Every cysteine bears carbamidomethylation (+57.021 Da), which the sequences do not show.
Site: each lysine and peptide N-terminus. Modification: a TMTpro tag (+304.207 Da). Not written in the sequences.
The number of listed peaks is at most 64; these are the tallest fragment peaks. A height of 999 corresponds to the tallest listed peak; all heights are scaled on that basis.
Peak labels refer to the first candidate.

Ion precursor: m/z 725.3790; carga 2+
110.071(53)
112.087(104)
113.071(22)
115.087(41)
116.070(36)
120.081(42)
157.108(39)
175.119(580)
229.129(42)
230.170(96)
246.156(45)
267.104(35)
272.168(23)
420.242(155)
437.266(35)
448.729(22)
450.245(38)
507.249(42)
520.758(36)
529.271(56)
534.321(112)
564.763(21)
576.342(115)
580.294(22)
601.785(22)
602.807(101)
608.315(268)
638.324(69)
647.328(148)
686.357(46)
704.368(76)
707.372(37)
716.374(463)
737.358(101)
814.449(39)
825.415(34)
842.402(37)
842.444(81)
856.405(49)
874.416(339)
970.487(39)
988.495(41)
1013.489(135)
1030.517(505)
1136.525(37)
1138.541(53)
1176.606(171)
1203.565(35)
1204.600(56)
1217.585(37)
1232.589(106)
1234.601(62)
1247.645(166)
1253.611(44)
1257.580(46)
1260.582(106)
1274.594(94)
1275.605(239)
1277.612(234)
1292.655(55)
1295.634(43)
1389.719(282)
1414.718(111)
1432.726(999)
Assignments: 175.119 = y(1), 246.156 = y(2), 450.245 = y(4), 608.315 = y(6), 737.358 = y(7), 874.416 = y(8), 1030.517 = y(9), 420.242 = b(1), 576.342 = b(2), 842.444 = b(4), 529.271 = b(7)^2, 1204.600 = b(8), 602.807 = b(8)^2, 638.324 = b(9)^2, 157.108 = y(1)-18, 229.129 = y(2)-17, 856.405 = y(8)-18, 1013.489 = y(9)-17, 507.249 = y(9)-17^2, 825.415 = b(4)-17, 448.729 = b(5)-17^2, 520.758 = b(7)-17^2, 814.449 = a(4), 1176.606 = a(8), 716.374 = prec-18^2, 110.071 = immonium H, 112.087 = immonium R-17, 120.081 = immonium F
What it could be:
#1 DRHEASGFAR | almost certain
Molecular formula: C55[13C]7H97N19[15N]2O19
Error: -0.7 ppm
Bonds covered: 8 of 9
Organism: Homo sapiens
Residues the ladder does not order: A5-S6

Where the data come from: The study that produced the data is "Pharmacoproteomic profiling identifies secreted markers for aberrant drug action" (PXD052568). This one is from Homo sapiens. Digestion enzyme: trypsin.